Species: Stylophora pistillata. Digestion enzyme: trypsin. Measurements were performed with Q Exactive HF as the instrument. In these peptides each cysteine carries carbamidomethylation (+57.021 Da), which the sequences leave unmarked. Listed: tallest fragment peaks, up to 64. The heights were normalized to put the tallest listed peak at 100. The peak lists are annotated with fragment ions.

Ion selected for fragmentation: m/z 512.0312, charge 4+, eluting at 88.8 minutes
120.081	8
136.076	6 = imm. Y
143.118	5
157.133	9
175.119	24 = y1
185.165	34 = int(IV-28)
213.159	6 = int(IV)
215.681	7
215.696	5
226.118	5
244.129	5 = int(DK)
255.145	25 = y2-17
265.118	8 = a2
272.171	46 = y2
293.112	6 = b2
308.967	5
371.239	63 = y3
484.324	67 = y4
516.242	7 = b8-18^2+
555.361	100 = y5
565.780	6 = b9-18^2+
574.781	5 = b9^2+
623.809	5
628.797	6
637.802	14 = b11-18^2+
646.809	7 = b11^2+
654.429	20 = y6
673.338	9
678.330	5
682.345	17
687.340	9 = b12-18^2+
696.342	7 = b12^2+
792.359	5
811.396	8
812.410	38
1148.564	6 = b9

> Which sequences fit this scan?
EYVREDKEVGSVVAIVPR
Match confidence: 0.99

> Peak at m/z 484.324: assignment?
m/z: 484.324 | Ion: y4 | Description: the last 4 residues (IVPR), charge 1+